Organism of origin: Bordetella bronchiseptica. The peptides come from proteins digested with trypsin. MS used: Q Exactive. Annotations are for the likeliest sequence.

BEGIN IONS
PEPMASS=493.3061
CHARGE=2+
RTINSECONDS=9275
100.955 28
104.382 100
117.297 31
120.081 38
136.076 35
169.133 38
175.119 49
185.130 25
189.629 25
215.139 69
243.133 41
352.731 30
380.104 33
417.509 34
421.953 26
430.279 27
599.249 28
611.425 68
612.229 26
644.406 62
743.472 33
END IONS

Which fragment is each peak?
| m/z | ion |
|---|---|
| 175.119 | y(1) |
| 215.139 | a(2) |
| 243.133 | b(2) |
| 430.279 | y(4) |
| 644.406 | y(6) |
| 743.472 | y(7) |

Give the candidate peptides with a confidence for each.
1. ELVTLALAR, 0.99

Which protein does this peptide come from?
Transglycosylase SLT domain protein (L490_5060, A0ABR4RGJ9), residues 303 to 311.

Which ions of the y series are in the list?
y1, y4, y6 and y7.